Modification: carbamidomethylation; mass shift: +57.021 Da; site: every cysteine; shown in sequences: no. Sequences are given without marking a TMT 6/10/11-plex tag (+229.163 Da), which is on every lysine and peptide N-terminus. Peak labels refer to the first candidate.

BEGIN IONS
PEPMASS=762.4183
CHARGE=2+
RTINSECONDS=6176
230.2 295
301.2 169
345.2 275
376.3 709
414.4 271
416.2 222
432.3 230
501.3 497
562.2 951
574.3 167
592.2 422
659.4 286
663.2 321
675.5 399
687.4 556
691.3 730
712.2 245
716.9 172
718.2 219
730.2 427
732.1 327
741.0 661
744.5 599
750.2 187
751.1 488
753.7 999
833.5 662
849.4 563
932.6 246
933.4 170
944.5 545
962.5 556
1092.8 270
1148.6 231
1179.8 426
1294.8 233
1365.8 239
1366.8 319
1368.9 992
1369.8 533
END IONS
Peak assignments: {"376.3": "y1 +K", "562.2": "y2 +W", "675.5": "y3 +L", "833.5": "y5 +AS", "932.6": "y6 +V", "1179.8": "y8 +SC", "345.2": "b1 +D", "432.3": "b2 +S", "592.2": "b3 +C", "691.3": "b4 +V", "849.4": "b6 +AS", "962.5": "b7 +L", "1148.6": "b8 +W", "414.4": "b2-H2O", "574.3": "b3-H2O", "753.7": "parent-H2O++", "933.4": "y6 13C"}
Proposed peptide: DSCVASLWK
Confidence: secure, 99%
Elemental formula: C62[13C]8H112N14[15N]2O19S
Theoretical neutral mass: 1522.8219 Da
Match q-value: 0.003
Organism: Paratrimastix pyriformis
Precursor neutral mass: 1522.822 Da
Order not fixed by the main ion series: A5-S6

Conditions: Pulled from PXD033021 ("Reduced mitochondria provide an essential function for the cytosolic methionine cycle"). Derived from Paratrimastix pyriformis. Peptides were produced with trypsin as the protease. Measured on Orbitrap Fusion (CID). MS2 resolution: low (0.5 m/z tolerance).